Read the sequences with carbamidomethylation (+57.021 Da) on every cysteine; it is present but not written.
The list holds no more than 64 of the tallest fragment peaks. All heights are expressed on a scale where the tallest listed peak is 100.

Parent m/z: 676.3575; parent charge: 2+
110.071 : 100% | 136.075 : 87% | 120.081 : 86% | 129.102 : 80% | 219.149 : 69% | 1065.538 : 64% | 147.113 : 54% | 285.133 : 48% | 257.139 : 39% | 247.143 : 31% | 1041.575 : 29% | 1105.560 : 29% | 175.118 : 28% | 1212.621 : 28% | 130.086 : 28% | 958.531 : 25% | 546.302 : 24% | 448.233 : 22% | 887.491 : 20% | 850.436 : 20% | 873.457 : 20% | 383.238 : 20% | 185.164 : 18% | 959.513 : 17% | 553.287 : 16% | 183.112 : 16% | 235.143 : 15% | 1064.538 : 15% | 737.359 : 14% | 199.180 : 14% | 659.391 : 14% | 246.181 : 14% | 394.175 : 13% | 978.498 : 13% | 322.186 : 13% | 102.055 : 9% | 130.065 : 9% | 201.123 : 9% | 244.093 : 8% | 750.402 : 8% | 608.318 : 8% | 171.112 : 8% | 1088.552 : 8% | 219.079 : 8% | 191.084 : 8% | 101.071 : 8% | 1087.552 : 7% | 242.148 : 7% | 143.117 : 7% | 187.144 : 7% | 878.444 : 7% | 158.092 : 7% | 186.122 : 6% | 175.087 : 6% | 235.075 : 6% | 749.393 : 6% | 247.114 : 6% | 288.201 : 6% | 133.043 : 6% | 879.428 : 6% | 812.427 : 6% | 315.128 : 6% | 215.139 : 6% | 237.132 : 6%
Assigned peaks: 110.071 immonium H, 120.081 immonium F, 129.102 y1-H2O, 130.086 y1-NH3, 136.075 immonium Y, 147.113 y1, 191.084 internal M[Oxidation]A-CO, 219.079 internal M[Oxidation]A, 219.149 a2, 237.132 internal HV, 246.181 y2, 247.143 b2, 383.238 y3, 394.175 b3, 546.302 y4, 553.287 y9²⁺, 659.391 y5, 887.491 y7, 958.531 y8, 1041.575 y9-CH4SO, 1087.552 y9-H2O, 1088.552 y9-NH3, 1105.560 y9
Peptide: FVM[Oxidation]ADILYHVK (firm)
Modifications: oxidation on M3 | Calculated mass: 1350.7006 Da | Precursor mass error: -0.1 ppm | Explained intensity: 58% | Cleavages seen: 8 of 10 | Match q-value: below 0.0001 | Measured neutral mass: 1350.700 Da

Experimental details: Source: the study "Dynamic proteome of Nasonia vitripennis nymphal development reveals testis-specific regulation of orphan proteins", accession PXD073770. The specimen is from Nasonia vitripennis. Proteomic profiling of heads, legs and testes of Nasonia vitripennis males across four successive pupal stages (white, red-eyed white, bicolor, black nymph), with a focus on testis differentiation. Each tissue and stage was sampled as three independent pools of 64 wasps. The sample was digested using trypsin. MS used: Q Exactive HF.